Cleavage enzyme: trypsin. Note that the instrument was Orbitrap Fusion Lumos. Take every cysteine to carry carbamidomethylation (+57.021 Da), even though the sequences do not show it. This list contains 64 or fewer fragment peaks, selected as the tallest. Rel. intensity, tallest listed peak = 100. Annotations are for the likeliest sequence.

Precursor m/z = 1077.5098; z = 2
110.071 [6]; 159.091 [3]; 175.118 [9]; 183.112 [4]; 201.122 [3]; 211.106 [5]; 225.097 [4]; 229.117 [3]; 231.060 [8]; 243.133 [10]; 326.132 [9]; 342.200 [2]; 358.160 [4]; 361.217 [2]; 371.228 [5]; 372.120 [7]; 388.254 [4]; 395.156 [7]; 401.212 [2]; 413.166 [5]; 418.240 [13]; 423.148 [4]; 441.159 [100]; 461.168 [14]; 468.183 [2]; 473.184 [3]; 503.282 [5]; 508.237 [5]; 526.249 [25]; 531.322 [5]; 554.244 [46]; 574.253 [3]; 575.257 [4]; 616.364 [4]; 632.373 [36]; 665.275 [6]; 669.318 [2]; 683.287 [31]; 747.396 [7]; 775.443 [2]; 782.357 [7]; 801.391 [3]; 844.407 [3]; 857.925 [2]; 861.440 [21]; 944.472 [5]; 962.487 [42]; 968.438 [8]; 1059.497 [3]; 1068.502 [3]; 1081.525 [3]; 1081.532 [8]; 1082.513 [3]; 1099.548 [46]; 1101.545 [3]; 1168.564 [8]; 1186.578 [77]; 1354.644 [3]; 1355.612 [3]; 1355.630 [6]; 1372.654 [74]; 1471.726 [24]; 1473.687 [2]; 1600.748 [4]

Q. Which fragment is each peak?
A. y1 +R = 175.118; y3 +SV = 361.217; y4 +G = 418.240; y5 +I = 531.322; y6 +T = 632.373; y7 +D = 747.396; y8 +N = 861.440; y9 +T = 962.487; y10 +H = 1099.548; y11 +S = 1186.578; y12 +W = 1372.654; y13 +V = 1471.726; b2 +(pyro)-QV = 211.106; b3 +D = 326.132; b4 +D = 441.159; b5 +L = 554.244; b6 +E = 683.287; b7 +V = 782.357; b8 +W = 968.438; y4-NH3 = 401.212; y8-NH3 = 844.407; y9-H2O = 944.472; y10-H2O = 1081.532; y10-NH3 = 1082.513; y11-H2O = 1168.564; y12-H2O = 1354.644; y12-NH3 = 1355.630; b4-H2O = 423.148; b6-H2O = 665.275; a2 = 183.112; a4 = 413.166; a5 = 526.249; p-H2O²⁺ = 1068.502; DL-CO internal = 201.122; SH internal = 225.097; DL internal = 229.117; DD internal = 231.060; LE internal = 243.133; LEV internal = 342.200; DLE internal = 358.160; HTND internal = 468.183; DDLE internal = 473.184; immonium H = 110.071; immonium W = 159.091

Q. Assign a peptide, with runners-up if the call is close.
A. {"(pyro)-QVDDLEVWSHTNDTIGSVR": "99%"}